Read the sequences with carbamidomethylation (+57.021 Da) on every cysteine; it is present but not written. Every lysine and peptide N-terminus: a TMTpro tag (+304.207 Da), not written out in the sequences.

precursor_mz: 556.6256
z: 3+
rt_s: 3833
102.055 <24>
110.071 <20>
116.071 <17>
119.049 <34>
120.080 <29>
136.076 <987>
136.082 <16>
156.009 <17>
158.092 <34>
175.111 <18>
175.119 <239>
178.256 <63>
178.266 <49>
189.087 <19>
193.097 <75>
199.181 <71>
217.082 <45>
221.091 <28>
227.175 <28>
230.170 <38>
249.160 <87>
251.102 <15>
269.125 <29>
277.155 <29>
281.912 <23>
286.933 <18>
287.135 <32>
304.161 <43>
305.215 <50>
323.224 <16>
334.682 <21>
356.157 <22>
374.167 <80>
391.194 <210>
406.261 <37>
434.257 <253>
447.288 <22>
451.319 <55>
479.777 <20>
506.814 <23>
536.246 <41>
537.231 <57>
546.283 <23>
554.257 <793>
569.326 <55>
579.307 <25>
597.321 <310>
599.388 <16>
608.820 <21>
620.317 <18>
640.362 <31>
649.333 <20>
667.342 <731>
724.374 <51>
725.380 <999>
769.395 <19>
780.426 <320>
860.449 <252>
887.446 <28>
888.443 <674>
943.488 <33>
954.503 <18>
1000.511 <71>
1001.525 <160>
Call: EYAGYLLYSER (99%)
Precursor mass error: +1.3 ppm
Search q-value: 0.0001
Protein's organism: Mus musculus
Observed mass: 1666.855 Da
Order taken from the database: none
Labelled peaks: 725.380 b4, 136.076 imm. Y, 554.257 y4, 667.342 y5, 888.443 b5, 780.426 y6, 597.321 b2, 434.257 b1, 860.449 a5, 175.119 y1, 391.194 y3, 1001.525 b6, 249.160 internal YL-CO, 374.167 y3-NH3, 193.097 internal GY-CO, 1000.511 y8, 199.181 internal LL-CO, 537.231 y4-NH3, 569.326 a2, 305.215 intact tag, 217.082 internal SE, 304.161 y2, 536.246 y4-H2O, 406.261 a1, 158.092 y1-NH3, 943.488 y7, 287.135 y2-NH3, 640.362 a3, 277.155 internal YL, 227.175 internal LL, 221.091 internal GY, 579.307 b2-H2O, 102.055 imm. E, 649.333 y5-H2O, 189.087 internal SE-CO, 251.102 internal YS

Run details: The analysed material came from Mus musculus. The study asks how mutant CHCHD10 drives metabolic rewiring and the mitochondrial integrated stress response in the heart before bioenergetic failure. Heart tissue from CHCHD10 knock-in mutant mice and wild-type controls was profiled by proteomics. The sample: material: heart. Digestion enzyme: trypsin. Fragmentation by HCD; spectra measured on Orbitrap Fusion Lumos.